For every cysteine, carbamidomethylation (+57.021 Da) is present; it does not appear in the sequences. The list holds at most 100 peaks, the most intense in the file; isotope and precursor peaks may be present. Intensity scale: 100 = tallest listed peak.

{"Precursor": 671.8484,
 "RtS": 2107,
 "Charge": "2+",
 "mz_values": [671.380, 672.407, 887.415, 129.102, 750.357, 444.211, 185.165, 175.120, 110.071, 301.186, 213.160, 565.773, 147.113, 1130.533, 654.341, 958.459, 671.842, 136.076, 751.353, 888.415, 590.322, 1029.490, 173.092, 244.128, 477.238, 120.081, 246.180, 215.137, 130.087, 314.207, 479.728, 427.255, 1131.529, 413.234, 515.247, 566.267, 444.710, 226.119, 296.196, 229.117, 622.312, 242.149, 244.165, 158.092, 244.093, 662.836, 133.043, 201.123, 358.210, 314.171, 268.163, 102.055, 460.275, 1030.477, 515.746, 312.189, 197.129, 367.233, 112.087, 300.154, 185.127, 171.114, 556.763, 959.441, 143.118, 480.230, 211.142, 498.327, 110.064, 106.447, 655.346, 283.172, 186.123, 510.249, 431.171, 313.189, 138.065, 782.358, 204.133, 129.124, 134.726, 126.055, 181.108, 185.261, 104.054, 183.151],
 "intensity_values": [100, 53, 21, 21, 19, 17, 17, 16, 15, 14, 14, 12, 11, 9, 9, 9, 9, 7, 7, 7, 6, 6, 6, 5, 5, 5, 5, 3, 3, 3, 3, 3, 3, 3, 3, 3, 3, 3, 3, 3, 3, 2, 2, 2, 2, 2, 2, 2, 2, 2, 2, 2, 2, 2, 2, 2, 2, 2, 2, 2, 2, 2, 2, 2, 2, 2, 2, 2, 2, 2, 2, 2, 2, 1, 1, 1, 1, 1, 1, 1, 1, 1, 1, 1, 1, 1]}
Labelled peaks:
imm(H) 110.071
imm(R-NH3) 112.087
imm(C(cam)) 133.043
y1-NH3 158.092
int TA 173.092
y1 175.120
a2 185.165
int LT-H2O 197.129
int IS 201.123
b2 213.160
int LT 215.137
int TAA-H2O 226.119
int TAA 244.128
b3-H2O 296.196
b3 314.207
b4-H2O 367.233
y7²⁺ 444.211
y7²⁺ M+1 444.710
y4 477.238
y8²⁺ 479.728
y8²⁺ M+1 480.230
y9²⁺ 515.247
y9²⁺ M+1 515.746
y10-H2O²⁺ 556.763
y10²⁺ 565.773
y5 590.322
y11²⁺ 622.312
parent-H2O²⁺ 662.836
y6 750.357
y7 887.415
y7 M+1 888.415
y8 958.459
y9 1029.490
y10 1130.533
y10 M+1 1131.529
Plausible peptides:
1) VLTAAHCISNTR (99%)
Modified residues: only the fixed ones; Formula: C55H95N19O18S; Share of listed intensity explained: 42%; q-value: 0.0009; Residues the ladder does not order: S9-T11

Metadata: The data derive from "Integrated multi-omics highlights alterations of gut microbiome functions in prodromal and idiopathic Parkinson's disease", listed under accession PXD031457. Conditions of this sample: organism: human gut metagenome; material: feces. Digestion was done with trypsin. Note that the instrument was Q Exactive HF.